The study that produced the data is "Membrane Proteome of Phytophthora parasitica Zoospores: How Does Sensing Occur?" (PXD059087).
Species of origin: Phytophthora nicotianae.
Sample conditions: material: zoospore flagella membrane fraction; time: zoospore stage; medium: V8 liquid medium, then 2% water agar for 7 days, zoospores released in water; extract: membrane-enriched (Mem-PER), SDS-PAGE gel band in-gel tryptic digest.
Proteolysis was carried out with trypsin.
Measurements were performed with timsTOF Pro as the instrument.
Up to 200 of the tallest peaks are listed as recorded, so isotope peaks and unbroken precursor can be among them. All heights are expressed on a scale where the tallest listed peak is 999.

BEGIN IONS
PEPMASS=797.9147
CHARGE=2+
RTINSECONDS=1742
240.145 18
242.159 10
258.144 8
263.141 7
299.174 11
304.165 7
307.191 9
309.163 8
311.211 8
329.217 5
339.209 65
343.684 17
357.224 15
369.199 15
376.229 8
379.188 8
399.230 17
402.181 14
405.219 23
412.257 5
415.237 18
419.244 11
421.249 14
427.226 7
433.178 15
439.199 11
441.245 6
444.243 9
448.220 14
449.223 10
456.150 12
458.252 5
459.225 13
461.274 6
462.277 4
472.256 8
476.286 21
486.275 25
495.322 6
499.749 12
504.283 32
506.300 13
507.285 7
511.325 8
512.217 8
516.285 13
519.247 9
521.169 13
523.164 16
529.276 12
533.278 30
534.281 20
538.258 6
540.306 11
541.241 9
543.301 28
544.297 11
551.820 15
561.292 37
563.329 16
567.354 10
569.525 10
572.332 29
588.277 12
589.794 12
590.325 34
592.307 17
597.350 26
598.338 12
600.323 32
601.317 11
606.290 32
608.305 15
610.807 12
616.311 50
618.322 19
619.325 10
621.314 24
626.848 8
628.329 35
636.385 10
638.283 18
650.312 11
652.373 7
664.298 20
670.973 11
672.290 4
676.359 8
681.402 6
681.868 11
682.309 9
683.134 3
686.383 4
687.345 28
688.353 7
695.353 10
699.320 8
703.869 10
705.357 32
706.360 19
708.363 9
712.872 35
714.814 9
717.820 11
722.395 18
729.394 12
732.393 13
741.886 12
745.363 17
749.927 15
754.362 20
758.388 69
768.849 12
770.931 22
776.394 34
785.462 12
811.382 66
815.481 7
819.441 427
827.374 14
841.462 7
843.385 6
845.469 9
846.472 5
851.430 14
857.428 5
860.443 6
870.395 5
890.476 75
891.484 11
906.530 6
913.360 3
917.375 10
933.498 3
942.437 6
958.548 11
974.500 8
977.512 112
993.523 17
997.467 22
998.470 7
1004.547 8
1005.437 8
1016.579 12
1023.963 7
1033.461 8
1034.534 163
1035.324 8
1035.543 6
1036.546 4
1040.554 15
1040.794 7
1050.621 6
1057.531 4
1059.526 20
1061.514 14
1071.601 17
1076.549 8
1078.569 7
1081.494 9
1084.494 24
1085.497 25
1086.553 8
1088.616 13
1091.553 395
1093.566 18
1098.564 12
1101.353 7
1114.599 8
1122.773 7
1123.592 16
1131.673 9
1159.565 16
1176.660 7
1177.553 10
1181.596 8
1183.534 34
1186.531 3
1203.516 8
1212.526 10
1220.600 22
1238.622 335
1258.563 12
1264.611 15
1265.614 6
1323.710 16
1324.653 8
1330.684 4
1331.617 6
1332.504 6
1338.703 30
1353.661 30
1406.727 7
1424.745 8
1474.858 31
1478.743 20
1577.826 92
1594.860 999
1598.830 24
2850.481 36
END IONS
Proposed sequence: VASVFGGSAPTTTFPR
Confidence in the match: 0.99
Alternatives: none close
Modified residues: none | Mass error: -0.2 ppm | Intensity explained: 40% | Cleavages seen: 11 of 15 | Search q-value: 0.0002 | Measured neutral mass: 1593.815 Da | Order not shown by the fragments: V1-A2, F14-R16
Interpreted peaks:
  419.244 y3+
  722.395 y6+
  819.441 y7+
  890.476 y8+
  977.512 y9+
  1034.534 y10+
  1091.553 y11+
  1238.622 y12+
  1424.745 y14+
  712.872 y14++
  258.144 b3+
  504.283 b5+
  618.322 b7+
  705.357 b8+
  776.394 b9+
  974.500 b11+
  1220.600 y12-H2O+
  610.807 y12-H2O++
  1406.727 y14-H2O+
  703.869 y14-H2O++
  1478.743 y15-NH3+
  339.209 b4-H2O+
  486.275 b5-H2O+
  543.301 b6-H2O+
  600.323 b7-H2O+
  687.345 b8-H2O+
  758.388 b9-H2O+
  1057.531 b12-H2O+
  476.286 a5+
  304.165 int VFG
  619.325 b7+ isotope
  688.353 b8-H2O+ isotope
  706.360 b8+ isotope
  891.484 y8+ isotope
  1035.543 y10+ isotope
  1036.546 y10+ 2nd isotope